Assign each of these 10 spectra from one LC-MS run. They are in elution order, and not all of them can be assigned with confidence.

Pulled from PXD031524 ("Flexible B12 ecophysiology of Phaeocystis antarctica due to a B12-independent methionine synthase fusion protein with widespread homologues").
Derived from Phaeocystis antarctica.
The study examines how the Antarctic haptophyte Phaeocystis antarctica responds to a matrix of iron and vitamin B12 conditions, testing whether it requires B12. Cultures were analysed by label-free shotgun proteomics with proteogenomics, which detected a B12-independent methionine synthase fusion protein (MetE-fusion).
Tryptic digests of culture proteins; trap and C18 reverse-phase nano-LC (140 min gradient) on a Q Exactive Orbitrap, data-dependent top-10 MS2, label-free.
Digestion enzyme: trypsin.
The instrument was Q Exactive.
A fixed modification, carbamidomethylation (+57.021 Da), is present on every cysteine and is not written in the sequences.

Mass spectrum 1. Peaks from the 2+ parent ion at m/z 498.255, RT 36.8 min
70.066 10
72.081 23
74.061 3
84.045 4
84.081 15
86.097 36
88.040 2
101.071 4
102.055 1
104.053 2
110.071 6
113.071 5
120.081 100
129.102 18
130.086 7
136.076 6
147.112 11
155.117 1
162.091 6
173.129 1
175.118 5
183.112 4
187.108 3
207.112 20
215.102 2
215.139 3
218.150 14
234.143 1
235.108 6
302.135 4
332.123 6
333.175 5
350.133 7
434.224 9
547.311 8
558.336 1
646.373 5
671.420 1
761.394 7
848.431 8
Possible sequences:
1) FSDVITDAK, probability 0.99
Molecular formula: C44H70N10O16 | Calculated monoisotopic mass: 994.4971 Da | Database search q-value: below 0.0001
Annotation: 120.081 -> imm. F | 86.097 -> imm. L/I | 72.081 -> imm. V | 207.112 -> a2+ | 129.102 -> y1-H2O+ | 84.081 -> imm. K-NH3 | 218.150 -> y2+ | 147.112 -> y1+ | 434.224 -> y4+ | 547.311 -> y5+ | 848.431 -> y8+ | 130.086 -> y1-NH3+ | 350.133 -> b3+ | 761.394 -> y7+ | 235.108 -> b2+ | 332.123 -> b3-H2O+ | 646.373 -> y6+ | 333.175 -> y3+ | 302.135 -> internal SDV | 74.061 -> imm. T | 215.139 -> internal IT | 187.108 -> internal DV-CO | 215.102 -> internal DV | 88.040 -> imm. D

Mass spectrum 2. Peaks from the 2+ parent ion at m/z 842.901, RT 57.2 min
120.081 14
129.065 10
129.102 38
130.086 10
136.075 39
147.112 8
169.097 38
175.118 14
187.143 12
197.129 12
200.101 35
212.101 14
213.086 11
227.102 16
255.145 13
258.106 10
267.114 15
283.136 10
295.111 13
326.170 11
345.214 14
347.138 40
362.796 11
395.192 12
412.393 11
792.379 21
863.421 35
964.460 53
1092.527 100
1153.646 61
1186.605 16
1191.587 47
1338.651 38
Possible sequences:
1) AQM(ox)FVQTAFNCPVR, probability 0.99
Molecular formula: C73H113N21O21S2 | Calculated monoisotopic mass: 1683.7861 Da | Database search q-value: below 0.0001
Annotation: 1092.527 -> y9+ | 964.460 -> y8+ | 1191.587 -> y10+ | 347.138 -> b3+ | 1338.651 -> y11+ | 863.421 -> y7+ | 200.101 -> b2+ | 792.379 -> y6+ | 267.114 -> internal M(ox)F-CO | 120.081 -> imm. F | 175.118 -> y1+ | 295.111 -> internal M(ox)F | 197.129 -> internal PV

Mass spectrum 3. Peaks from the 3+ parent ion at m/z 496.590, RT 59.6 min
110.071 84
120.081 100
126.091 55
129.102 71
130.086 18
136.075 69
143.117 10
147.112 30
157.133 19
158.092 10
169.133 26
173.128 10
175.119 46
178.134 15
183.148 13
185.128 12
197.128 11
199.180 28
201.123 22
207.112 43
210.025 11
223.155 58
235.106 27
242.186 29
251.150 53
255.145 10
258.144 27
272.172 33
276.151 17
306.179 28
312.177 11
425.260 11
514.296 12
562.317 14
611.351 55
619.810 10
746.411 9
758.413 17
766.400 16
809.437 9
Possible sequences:
1) HLPVEM(ox)VFKDEK, probability 0.90
Molecular formula: C67H106N16O20S | Calculated monoisotopic mass: 1486.7490 Da | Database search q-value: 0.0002
Annotation: 120.081 -> imm. F | 110.071 -> imm. H | 129.102 -> y1-H2O+ | 223.155 -> a2+ | 251.150 -> b2+ | 147.112 -> y1+ | 258.144 -> y2-H2O+ | 130.086 -> y1-NH3+ | 276.151 -> y2+

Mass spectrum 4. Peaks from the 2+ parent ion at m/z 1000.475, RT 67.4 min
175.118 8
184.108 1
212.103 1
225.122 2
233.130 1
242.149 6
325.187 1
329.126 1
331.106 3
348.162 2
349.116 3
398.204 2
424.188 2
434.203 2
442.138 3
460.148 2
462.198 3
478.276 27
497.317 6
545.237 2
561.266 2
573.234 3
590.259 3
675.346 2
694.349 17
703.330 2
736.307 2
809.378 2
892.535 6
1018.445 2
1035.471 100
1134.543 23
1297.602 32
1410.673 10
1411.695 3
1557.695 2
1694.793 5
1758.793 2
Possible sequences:
1) LQGGSM(ox)IYVPEDTDGFVR, probability 0.99
Molecular formula: C87H134N22O30S | Calculated monoisotopic mass: 1998.9357 Da | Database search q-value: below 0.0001
Annotation: 1035.471 -> y9+ | 1297.602 -> y11+ | 478.276 -> y4+ | 1134.543 -> y10+ | 694.349 -> y6+ | 1410.673 -> y12+ | 175.118 -> y1+ | 242.149 -> b2+ | 1694.793 -> y16-CH4SO+ | 573.234 -> b6-NH3+ | 590.259 -> b6+ | 349.116 -> internal GGSM(ox) | 1758.793 -> y16+ | 809.378 -> y7+ | 1018.445 -> y9-NH3+ | 225.122 -> b2-NH3+ | 424.188 -> internal M(ox)IY

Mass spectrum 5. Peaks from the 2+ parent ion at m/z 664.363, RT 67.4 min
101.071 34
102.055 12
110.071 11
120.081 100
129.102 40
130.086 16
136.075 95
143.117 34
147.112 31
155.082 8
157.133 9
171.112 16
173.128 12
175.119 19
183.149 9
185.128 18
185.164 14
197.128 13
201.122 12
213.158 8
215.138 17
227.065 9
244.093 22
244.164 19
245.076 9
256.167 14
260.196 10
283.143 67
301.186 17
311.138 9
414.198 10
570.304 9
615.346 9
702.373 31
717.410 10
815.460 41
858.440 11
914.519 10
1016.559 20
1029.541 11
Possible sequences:
1) GLQDVLSSNLGPK, probability 0.99
Molecular formula: C57H98N16O20 | Calculated monoisotopic mass: 1326.7143 Da | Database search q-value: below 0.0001
Annotation: 815.460 -> y8+ | 129.102 -> y1-H2O+ | 143.117 -> a2+ | 101.071 -> imm. Q | 702.373 -> y7+ | 147.112 -> y1+ | 244.164 -> y2+ | 301.186 -> y3+ | 130.086 -> y1-NH3+ | 171.112 -> b2+ | 914.519 -> y9+ | 414.198 -> b4+ | 615.346 -> y6+ | 570.304 -> y11-H2O++

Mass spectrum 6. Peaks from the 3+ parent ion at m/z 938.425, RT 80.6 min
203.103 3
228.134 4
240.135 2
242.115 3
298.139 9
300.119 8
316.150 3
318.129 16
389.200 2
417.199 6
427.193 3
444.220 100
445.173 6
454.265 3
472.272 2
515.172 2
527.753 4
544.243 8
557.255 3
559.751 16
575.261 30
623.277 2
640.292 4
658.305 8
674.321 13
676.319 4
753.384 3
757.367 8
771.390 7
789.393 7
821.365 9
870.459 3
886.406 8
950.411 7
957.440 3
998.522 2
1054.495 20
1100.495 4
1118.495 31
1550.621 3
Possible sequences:
1) TTDVTGTIVQFTGDDGSPAEM(ox)VMPGDR, probability 0.90
Molecular formula: C116H185N31O46S2 | Calculated monoisotopic mass: 2812.2531 Da | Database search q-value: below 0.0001
Annotation: 444.220 -> y4+ | 1118.495 -> y10+ | 575.261 -> b6+ | 1054.495 -> y10-CH4SO+ | 559.751 -> y10++ | 318.129 -> b3+ | 674.321 -> y6+ | 821.365 -> y7+ | 298.139 -> internal PAE | 658.305 -> b7-H2O+ | 300.119 -> b3-H2O+ | 757.367 -> y7-CH4SO+ | 886.406 -> y8-CH4SO+ | 544.243 -> internal PAEM(ox)V | 771.390 -> b8-H2O+ | 789.393 -> b8+ | 950.411 -> y8+ | 445.173 -> internal PAEM(ox) | 417.199 -> b4+ | 228.134 -> internal VQ | 527.753 -> y10-CH4SO++ | 676.319 -> b7+ | 1100.495 -> y10-H2O+ | 557.255 -> b6-H2O+ | 870.459 -> b9-H2O+ | 427.193 -> y4-NH3+ | 316.150 -> internal TDV | 242.115 -> internal GSP | 957.440 -> y9-CH4SO+ | 203.103 -> b2+ | 998.522 -> b10-H2O+ | 389.200 -> a4+ | 623.277 -> y12-NH3++

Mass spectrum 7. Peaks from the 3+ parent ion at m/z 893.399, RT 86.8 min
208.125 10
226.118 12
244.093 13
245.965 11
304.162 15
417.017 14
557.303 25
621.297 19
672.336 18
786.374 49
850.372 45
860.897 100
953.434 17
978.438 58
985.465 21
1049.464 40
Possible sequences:
1) FTETGALWM(ox)LGYDQAQNDAM(ox)VER, probability 0.60
Annotation: 978.438 -> y8+ | 786.374 -> y7-CH4SO+ | 850.372 -> y7+ | 1049.464 -> y9+ | 557.303 -> y5-CH4SO+ | 985.465 -> y9-CH4SO+ | 621.297 -> y5+ | 304.162 -> y2+

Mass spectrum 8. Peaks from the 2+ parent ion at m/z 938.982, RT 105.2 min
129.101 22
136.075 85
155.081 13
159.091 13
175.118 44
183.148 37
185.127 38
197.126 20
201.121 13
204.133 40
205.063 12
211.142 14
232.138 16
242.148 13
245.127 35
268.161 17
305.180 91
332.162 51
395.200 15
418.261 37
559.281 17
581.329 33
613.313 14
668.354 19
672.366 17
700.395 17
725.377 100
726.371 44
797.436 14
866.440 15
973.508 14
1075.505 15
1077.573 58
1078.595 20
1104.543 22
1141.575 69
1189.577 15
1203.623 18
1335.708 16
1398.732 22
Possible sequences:
1) LAM(ox)FGSIGM(ox)LVGSYITGK, probability 0.99
Molecular formula: C84H137N19O25S2 | Calculated monoisotopic mass: 1875.9474 Da | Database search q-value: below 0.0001
Annotation: 725.377 -> y7+ | 305.180 -> y3+ | 136.075 -> imm. Y | 1141.575 -> y11+ | 332.162 -> b3+ | 204.133 -> y2+ | 185.127 -> b2+ | 418.261 -> y4+ | 581.329 -> y5+ | 1398.732 -> y14+ | 129.101 -> y1-H2O+ | 668.354 -> y6+ | 268.161 -> b3-CH4SO+ | 672.366 -> b7-CH4SO+ | 559.281 -> b6-CH4SO+ | 201.121 -> internal SI | 205.063 -> internal GM(ox)

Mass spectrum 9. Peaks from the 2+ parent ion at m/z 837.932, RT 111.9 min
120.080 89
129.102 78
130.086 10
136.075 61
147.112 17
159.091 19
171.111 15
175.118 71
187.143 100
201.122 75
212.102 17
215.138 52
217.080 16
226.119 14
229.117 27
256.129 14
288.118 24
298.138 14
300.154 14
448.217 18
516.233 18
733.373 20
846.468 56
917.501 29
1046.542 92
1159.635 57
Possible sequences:
1) DLSEAIEALTTAVADR, probability 0.90
Molecular formula: C70H119N19O28 | Calculated monoisotopic mass: 1673.8472 Da | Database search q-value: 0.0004
Annotation: 187.143 -> internal LT-CO | 1046.542 -> y10+ | 201.122 -> a2+ | 175.118 -> y1+ | 1159.635 -> y11+ | 846.468 -> y8+ | 215.138 -> internal LT | 917.501 -> y9+ | 229.117 -> b2+ | 288.118 -> internal SEA | 733.373 -> y7+ | 516.233 -> b5+ | 217.080 -> internal SE | 171.111 -> internal AV | 298.138 -> b3-H2O+

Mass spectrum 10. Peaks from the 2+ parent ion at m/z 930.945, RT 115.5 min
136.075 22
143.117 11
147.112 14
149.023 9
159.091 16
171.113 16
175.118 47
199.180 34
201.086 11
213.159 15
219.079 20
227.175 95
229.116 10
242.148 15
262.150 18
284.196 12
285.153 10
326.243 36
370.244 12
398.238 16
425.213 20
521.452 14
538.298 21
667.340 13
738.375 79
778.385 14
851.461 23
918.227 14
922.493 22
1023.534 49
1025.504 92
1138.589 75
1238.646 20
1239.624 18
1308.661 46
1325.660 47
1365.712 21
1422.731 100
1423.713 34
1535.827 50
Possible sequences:
1) AVAM(ox)M(ox)SNTTAIAELYSR, probability 0.99
Molecular formula: C77H129N21O28S2 | Calculated monoisotopic mass: 1859.8757 Da | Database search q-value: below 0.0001
Annotation: 738.375 -> y6+ | 1023.534 -> y9+ | 1325.660 -> y12+ | 175.118 -> y1+ | 851.461 -> y7+ | 922.493 -> y8+ | 136.075 -> imm. Y | 538.298 -> y4+ | 425.213 -> y3+ | 1238.646 -> y11+ | 262.150 -> y2+ | 171.113 -> b2+ | 242.148 -> b3+ | 667.340 -> y5+ | 143.117 -> a2+